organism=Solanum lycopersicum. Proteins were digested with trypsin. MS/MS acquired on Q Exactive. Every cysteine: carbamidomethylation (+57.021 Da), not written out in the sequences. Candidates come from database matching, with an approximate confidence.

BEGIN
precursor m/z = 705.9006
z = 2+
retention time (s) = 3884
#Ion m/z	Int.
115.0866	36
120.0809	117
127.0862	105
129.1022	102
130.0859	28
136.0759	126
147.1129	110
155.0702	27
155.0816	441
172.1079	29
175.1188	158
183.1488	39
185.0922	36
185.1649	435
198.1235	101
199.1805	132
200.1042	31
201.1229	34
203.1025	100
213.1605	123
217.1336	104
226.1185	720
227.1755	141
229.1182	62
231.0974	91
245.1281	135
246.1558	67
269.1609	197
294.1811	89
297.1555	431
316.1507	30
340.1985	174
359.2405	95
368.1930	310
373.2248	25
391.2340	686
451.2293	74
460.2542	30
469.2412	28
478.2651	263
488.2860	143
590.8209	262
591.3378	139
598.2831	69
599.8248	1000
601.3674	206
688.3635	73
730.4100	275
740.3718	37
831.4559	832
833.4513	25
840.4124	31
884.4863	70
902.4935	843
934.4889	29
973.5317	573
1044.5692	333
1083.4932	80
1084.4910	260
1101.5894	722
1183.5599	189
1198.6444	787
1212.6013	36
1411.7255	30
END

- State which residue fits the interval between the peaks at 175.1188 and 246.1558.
  The match is alanine (A): gap 71.0370, residue mass 71.0371.

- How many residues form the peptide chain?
  14 amino acid residues.

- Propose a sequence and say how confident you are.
  IVPGAAATEIELAR
Probability: 99%

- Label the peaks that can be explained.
  127.0862 (int PG-28); 155.0816 (int PG); 175.1188 (y1); 185.1649 (a2); 200.1042 (int GAA); 203.1025 (int TE-28); 213.1605 (b2); 226.1185 (int PGA); 231.0974 (int TE); 246.1558 (y2); 297.1555 (int PGAA); 359.2405 (y3); 368.1930 (int PGAAA); 469.2412 (int PGAAAT); 478.2651 (y9-18^2); 488.2860 (y4); 590.8209 (y12-18^2); 599.8248 (y12^2); 601.3674 (y5); 730.4100 (y6); 831.4559 (y7); 884.4863 (y8-18); 902.4935 (y8); 973.5317 (y9); 1044.5692 (y10); 1101.5894 (y11); 1198.6444 (y12)